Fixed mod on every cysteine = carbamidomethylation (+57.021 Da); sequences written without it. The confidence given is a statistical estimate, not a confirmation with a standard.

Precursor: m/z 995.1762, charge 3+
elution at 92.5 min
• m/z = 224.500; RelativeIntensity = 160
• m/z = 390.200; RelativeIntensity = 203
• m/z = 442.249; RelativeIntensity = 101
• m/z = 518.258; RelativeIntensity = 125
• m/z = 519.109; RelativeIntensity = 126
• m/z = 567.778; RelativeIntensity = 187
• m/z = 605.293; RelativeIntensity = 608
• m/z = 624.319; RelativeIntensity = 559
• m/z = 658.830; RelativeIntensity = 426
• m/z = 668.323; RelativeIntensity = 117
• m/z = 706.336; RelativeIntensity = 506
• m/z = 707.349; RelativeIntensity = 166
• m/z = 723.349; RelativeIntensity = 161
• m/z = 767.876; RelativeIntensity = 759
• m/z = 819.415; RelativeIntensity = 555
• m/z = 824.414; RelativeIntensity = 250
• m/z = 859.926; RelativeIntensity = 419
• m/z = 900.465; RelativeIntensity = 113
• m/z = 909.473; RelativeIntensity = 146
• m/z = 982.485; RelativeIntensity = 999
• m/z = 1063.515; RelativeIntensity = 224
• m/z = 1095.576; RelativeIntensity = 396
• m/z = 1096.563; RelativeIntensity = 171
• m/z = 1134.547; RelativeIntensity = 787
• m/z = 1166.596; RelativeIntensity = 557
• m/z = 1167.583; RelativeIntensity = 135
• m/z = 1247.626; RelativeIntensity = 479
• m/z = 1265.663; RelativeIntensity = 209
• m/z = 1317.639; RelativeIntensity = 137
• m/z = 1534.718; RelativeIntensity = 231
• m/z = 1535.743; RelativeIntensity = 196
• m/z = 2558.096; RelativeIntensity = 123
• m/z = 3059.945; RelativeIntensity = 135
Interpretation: IPAFLGEDGYALSEAIAVAIYITSQNEK (85%) / something else (15%)
Chemical formula: C136H211N31O44
Monoisotopic mass: 2982.5226 Da
Error: -5.3 ppm
Explained intensity: 56%
Bonds covered: 13 of 27
Precursor neutral mass: 2982.507 Da
Fragment assignments:
* 390.200 = y3
* 518.258 = y4
* 605.293 = y5
* 706.336 = y6
* 819.415 = y7
* 982.485 = y8
* 1095.576 = y9
* 1166.596 = y10
* 1265.663 = y11
* 1063.515 = b10
* 1134.547 = b11
* 1247.626 = b12
* 1534.718 = b15

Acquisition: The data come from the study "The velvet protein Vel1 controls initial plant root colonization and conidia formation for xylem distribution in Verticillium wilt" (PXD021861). The specimen is from Verticillium dahliae JR2. The sample: strain: JR2; material: vegetative mycelium; medium: potato dextrose medium; time: 72 h growth; extract: GFP-Trap affinity pull-down eluate. The peptides result from digestion with trypsin. Fragmentation: HCD; instrument: Q Exactive HF.